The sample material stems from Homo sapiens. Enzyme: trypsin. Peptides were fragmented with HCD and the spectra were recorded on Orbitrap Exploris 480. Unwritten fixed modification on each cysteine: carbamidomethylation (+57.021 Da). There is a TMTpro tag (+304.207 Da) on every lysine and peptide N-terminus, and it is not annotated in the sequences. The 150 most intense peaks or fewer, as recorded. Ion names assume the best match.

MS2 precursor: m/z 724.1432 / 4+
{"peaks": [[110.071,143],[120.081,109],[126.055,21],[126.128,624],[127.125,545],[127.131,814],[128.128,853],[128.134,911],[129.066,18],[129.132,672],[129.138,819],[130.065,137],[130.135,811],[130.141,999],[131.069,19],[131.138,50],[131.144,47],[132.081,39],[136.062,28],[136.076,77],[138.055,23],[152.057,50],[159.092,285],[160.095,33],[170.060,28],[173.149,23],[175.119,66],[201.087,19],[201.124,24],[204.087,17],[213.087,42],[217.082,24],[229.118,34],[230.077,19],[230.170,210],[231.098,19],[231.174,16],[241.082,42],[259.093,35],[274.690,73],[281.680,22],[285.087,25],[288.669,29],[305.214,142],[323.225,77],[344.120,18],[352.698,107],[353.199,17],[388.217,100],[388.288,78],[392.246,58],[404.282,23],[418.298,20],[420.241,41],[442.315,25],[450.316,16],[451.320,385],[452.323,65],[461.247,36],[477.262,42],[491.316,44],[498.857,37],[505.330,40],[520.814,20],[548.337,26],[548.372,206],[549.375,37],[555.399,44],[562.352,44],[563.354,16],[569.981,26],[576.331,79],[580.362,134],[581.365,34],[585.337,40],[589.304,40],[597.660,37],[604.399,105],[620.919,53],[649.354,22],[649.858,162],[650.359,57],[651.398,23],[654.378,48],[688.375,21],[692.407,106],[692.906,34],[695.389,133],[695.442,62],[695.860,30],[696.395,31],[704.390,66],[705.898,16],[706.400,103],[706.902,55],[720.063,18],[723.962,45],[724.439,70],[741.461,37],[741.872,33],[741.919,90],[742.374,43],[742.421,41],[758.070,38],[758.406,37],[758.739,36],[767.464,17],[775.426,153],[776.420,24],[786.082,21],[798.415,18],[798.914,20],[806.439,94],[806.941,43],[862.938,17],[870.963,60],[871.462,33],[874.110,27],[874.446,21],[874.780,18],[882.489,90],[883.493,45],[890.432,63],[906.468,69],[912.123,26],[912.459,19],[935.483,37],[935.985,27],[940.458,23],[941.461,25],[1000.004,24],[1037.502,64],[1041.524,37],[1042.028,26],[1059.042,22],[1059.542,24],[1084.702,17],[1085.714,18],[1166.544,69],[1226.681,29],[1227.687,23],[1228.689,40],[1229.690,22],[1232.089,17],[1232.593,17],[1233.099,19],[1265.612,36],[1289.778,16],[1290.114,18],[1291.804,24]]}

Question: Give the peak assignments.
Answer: 451.320: y1+; 548.372: y2+; 274.690: y2++; 695.442: y3+; 392.246: b1+; 520.814: b4++; 585.337: b5++; 649.858: b6++; 706.400: b7++; 741.919: b8++; 806.439: b9++; 870.963: b10++; 935.483: b11++; 1000.004: b12++; 576.331: b5-H2O++; 1041.524: b13-H2O++; 120.081: F immonium; 305.214: intact tag; 126.128: tag reporter; 127.125: tag reporter; 127.131: tag reporter; 128.128: tag reporter; 128.134: tag reporter; 129.132: tag reporter; 129.138: tag reporter; 130.135: tag reporter; 130.141: tag reporter; 131.138: tag reporter; 131.144: tag reporter; 452.323: y1+ 13C; 549.375: y2+ 13C; 650.359: b6++ 13C; 706.902: b7++ 13C; 742.421: b8++ 13C; 806.941: b9++ 13C; 871.462: b10++ 13C; 935.985: b11++ 13C; 1042.028: b13-H2O++ 13C

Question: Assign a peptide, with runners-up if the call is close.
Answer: SDKTEEIAEEEETVFPK - secure